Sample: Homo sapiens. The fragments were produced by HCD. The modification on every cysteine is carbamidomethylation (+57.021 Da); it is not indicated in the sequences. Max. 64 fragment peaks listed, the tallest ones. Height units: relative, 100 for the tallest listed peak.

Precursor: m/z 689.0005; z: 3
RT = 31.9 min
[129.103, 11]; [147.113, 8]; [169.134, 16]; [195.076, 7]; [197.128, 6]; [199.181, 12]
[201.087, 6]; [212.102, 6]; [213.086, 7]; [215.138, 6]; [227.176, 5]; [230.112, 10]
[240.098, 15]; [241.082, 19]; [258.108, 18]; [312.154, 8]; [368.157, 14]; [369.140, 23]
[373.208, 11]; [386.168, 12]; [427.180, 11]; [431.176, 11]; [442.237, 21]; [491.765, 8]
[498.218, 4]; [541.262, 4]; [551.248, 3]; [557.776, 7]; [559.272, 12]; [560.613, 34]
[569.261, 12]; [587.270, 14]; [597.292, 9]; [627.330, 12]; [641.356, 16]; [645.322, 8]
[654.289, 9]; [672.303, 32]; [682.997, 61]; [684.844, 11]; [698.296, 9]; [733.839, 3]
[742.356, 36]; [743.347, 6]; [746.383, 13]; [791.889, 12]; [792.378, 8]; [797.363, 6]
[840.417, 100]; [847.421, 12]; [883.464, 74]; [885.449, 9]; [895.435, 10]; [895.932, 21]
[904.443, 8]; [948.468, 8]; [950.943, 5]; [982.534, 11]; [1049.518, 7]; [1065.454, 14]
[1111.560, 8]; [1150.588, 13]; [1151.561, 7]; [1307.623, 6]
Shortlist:
* QEQPVDDAAEVPQREPEK - 99%
PTMs: none | Chemical formula: C86H137N25O34 | Backbone bonds with an ion: 12 of 17 | Species: Homo sapiens | Neutral mass: 2063.980 Da
Annotated peaks: 129.103 (y1-H2O), 147.113 (y1), 169.134 (PV-CO internal), 197.128 (PV internal), 201.087 (AE internal), 230.112 (a2), 240.098 (b2-H2O), 241.082 (b2-NH3), 258.108 (b2), 312.154 (PVD internal), 368.157 (b3-H2O), 369.140 (b3-NH3), 373.208 (y3), 386.168 (b3), 427.180 (PVDD internal), 442.237 (y7²⁺), 491.765 (y8²⁺), 498.218 (PVDDA internal), 560.613 (y15³⁺), 569.261 (PVDDAA internal), 627.330 (y11²⁺), 682.997 (prec-H2O³⁺), 684.844 (y12²⁺), 733.839 (y13-NH3²⁺), 742.356 (y13²⁺), 791.889 (y14²⁺), 840.417 (y15²⁺), 883.464 (y7), 895.435 (b16²⁺), 895.932 (y16-NH3²⁺), 904.443 (y16²⁺), 950.943 (b17-H2O²⁺), 982.534 (y8), 1065.454 (b10-H2O), 1111.560 (y9)